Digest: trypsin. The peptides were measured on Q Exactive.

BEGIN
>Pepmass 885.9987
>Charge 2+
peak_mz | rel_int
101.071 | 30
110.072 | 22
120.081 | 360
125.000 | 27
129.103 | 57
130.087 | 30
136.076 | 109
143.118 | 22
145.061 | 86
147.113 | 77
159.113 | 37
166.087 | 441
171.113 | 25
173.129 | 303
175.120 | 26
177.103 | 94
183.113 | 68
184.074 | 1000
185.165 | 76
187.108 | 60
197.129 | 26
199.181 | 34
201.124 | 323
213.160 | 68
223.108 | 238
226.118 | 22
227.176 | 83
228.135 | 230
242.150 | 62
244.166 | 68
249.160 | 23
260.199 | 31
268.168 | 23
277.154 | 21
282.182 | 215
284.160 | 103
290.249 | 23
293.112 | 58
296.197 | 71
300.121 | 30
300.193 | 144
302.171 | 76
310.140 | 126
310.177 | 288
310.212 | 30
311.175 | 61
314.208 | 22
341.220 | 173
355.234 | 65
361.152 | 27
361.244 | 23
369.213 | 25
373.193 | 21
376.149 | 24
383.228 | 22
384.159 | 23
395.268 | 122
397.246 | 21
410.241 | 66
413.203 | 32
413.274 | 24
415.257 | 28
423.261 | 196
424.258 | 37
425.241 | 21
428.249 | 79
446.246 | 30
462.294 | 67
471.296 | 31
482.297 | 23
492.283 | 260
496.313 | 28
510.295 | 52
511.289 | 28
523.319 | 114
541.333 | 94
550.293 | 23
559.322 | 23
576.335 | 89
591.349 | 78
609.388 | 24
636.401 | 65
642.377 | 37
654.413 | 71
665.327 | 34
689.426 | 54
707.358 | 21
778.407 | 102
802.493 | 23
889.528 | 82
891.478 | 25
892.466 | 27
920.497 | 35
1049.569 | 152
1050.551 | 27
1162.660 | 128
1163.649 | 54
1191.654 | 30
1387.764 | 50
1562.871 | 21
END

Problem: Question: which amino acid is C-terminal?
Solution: K, that is, lysine.

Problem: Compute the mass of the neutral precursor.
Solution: The calculation (m/z − 1.00728) × 2 returns 1769.983 Da.

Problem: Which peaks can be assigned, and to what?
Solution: 147.113 [y1] | 260.199 [y2] | 361.244 [y3] | 462.294 [y4] | 576.335 [y5] | 689.426 [y6] | 802.493 [y7] | 889.528 [y8] | 1049.569 [y9] | 1162.660 [y10] | 310.177 [b3] | 423.261 [b4] | 510.295 [b5] | 129.103 [y1-H2O] | 130.087 [y1-NH3] | 492.283 [b5-H2O] | 591.349 [b6-H2O] | 183.113 [a2] | 282.182 [a3] | 395.268 [a4] | 482.297 [a5] | 296.197 [internal SLL-H2O] | 300.193 [internal VLS] | 314.208 [internal SLL] | 341.220 [internal LLN] | 361.152 [internal LC[Carbamidomethyl]S] | 373.193 [internal VLC[Carbamidomethyl]] | 413.274 [internal LSVL] | 428.249 [internal SLLN] | 101.071 [imm(Q)]

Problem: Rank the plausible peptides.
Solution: [Gln->pyro-Glu]-QVVLSVLC[Carbamidomethyl]SLLNTTLK
Estimated confidence: fairly confident
Lower-ranked matches: none

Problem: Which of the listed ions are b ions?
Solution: b3, b4 and b5.

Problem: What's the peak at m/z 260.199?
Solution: m/z 260.199 is y2: the last 2 residues (LK), charge 1+.